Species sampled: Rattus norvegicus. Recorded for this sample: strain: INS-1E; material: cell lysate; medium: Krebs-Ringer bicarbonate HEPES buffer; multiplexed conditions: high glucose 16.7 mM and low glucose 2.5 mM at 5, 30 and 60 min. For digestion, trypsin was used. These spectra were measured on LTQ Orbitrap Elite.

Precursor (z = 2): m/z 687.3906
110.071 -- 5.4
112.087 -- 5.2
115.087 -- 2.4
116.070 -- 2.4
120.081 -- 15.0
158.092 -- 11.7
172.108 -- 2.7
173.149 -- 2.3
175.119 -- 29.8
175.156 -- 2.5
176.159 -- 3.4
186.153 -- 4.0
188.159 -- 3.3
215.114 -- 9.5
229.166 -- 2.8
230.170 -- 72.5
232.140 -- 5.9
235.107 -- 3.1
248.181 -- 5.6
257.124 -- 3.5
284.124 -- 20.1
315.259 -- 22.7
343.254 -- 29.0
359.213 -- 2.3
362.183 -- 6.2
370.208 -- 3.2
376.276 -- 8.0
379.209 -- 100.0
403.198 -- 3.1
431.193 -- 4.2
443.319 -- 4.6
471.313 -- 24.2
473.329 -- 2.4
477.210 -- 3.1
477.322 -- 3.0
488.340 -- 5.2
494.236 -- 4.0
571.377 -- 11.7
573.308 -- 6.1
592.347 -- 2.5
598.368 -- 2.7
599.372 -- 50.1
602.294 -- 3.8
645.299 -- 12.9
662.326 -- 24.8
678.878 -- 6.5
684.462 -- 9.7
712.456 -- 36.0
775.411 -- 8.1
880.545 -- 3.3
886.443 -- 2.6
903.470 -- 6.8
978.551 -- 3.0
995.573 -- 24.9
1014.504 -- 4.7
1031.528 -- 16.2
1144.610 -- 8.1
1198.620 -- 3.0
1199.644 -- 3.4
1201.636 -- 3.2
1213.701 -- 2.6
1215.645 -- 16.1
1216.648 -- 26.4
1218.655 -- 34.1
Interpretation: [TMT6plex]-LQQLPADFGR [near certain, 99%]
Modified residues: a TMT 6/10/11-plex tag on the N-terminus | Calculated mass: 1372.7666 Da | Mass error: +0.0 ppm | Matched intensity: 77% | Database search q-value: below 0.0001 | Species: Rattus norvegicus | Observed mass: 1372.767 Da | Order not shown by the fragments: P5-A6
Peak identities:
- y1, 175.12
- y2, 232.14
- y3, 379.21
- y4, 494.24
- y6, 662.33
- y7, 775.41
- y8, 903.47
- y9, 1031.53
- b1, 343.25
- b2, 471.31
- b3, 599.37
- b4, 712.46
- b6, 880.55
- b7, 995.57
- y1-NH3, 158.09
- y2-NH3, 215.11
- y3-NH3, 362.18
- y4-NH3, 477.21
- y6-NH3, 645.30
- y8-NH3, 886.44
- y9-NH3, 1014.50
- b7-NH3, 978.55
- a1, 315.26
- a2, 443.32
- a3, 571.38
- a4, 684.46
- p-NH3++, 678.88
- QQ internal, 257.12
- PAD internal, 284.12
- QQL internal, 370.21
- PADF internal, 431.19
- imm R-NH3, 112.09
- imm F, 120.08
- cleaved tag, 230.17